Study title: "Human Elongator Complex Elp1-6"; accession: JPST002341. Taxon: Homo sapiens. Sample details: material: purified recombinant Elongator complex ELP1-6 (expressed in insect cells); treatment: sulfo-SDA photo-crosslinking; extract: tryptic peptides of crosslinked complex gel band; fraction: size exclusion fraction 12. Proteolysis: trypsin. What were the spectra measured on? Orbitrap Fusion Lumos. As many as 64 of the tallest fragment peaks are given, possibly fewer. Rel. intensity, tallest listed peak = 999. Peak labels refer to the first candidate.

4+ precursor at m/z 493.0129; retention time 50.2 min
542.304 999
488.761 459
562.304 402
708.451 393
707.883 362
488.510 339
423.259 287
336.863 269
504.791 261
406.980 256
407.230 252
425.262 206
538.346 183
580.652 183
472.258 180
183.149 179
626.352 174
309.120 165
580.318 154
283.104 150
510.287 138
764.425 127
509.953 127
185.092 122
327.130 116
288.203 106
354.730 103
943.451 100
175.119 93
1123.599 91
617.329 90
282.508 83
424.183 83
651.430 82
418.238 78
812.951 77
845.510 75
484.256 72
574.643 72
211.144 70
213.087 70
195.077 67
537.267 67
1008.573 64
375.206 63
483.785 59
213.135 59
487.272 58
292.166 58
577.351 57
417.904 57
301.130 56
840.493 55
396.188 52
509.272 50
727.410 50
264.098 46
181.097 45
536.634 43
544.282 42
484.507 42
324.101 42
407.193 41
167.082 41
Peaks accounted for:
| m/z | ion |
|---|---|
| 175.119 | y1 +R |
| 288.203 | y2 +I |
| 425.262 | y3 +H |
| 213.135 | y3^2 |
| 538.346 | y4 +I |
| 651.430 | y5 +L |
| 708.451 | y6 +G |
| 354.730 | y6^2 |
| 845.510 | y7 +H |
| 423.259 | y7^2 |
| 282.508 | y7^3 |
| 1008.573 | y8 +Y |
| 504.791 | y8^2 |
| 336.863 | y8^3 |
| 1123.599 | y9 +D |
| 562.304 | y9^2 |
| 375.206 | y9^3 |
| 626.352 | y10^2 +K |
| 417.904 | y10^3 |
| 707.883 | y11^2 +Y |
| 472.258 | y11^3 |
| 764.425 | y12^2 +L |
| 509.953 | y12^3 |
| 812.951 | y13^2 +P |
| 542.304 | y13^3 |
| 406.980 | y13^4 |
| 580.318 | y14^3 +N |
| 213.087 | b2-H2O |
| 327.130 | b3-H2O |
| 424.183 | b4-H2O |
| 537.267 | b5-H2O |
| 943.451 | b8-H2O |
| 488.510 | precursor-H2O^4 |
| 488.761 | precursor-NH3^4 |
| 183.149 | internal PL-CO |
| 211.144 | internal PL |
| 292.166 | internal YK |
| 301.130 | internal YH |
| 407.193 | internal YKD |
| 617.329 | internal PLYKD |
| 407.230 | y13^4 isotope |
| 418.238 | y10^3 isotope |
| 510.287 | y12^3 isotope |
| 580.652 | y14^3 isotope |
Leading candidate: ETNPLYKDYHGLIHIR 0.99
Molecular formula: C90H137N25O25
Monoisotopic mass: 1968.0217 Da
Precursor error: +0.4 ppm
Explained intensity: 85%
Backbone bonds with an ion: 14 of 15
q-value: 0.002
Source protein: Elongator complex protein 4 (ELP4, Q96EB1)
Location: 336-351
Residues the ladder does not order: E1-T2